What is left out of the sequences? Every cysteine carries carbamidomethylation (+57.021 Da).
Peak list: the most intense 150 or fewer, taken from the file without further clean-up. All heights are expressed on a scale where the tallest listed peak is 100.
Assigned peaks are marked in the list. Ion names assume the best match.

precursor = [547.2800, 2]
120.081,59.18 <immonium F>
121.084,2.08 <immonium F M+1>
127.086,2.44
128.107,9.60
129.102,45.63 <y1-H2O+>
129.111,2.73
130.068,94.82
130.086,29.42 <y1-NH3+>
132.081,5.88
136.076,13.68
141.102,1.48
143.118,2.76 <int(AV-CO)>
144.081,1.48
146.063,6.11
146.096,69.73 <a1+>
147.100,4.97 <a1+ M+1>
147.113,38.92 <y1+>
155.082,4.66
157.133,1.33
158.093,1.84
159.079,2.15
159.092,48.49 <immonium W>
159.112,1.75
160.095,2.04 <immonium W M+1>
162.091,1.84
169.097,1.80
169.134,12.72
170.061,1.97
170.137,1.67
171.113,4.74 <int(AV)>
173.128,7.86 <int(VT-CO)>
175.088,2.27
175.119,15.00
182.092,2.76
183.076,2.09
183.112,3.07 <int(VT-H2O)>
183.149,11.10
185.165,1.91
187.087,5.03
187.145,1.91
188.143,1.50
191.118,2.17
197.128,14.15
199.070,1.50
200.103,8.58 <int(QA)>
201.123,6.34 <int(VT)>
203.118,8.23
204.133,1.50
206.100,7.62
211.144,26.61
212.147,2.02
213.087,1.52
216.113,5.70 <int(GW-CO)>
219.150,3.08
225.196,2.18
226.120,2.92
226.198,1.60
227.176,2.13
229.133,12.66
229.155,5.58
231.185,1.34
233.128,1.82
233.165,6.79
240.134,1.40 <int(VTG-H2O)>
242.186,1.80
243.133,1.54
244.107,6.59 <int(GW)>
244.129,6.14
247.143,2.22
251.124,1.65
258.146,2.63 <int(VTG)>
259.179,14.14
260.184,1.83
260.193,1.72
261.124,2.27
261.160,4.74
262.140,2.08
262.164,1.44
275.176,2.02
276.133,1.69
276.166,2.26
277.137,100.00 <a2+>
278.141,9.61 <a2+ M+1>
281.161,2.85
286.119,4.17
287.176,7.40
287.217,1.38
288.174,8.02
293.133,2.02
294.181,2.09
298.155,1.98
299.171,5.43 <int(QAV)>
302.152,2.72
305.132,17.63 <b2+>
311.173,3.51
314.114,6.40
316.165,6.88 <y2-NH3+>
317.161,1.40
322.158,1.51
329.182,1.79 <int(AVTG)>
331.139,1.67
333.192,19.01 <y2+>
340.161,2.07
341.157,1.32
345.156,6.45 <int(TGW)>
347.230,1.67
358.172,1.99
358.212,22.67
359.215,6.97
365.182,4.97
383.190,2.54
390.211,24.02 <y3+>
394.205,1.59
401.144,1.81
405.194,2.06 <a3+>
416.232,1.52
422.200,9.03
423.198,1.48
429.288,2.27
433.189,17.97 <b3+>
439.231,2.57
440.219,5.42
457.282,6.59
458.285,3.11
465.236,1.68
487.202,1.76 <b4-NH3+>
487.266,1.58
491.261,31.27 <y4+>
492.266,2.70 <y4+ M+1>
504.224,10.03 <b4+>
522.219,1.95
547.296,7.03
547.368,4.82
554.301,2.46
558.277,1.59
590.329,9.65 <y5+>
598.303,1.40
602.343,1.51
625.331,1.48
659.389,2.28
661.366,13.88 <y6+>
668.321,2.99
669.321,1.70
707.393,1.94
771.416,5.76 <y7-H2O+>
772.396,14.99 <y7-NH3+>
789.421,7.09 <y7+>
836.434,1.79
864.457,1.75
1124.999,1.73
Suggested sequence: [+26.0157]-FMQAVTGWK (confidence 0.90)
Modifications: an acetaldehyde adduct on the N-terminus | Calculated mass: 1092.5426 Da | Precursor mass error: +2.6 ppm | Matched intensity: 55% | Observed mass: 1092.545 Da

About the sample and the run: Digested with trypsin. The spectra were recorded on Q Exactive.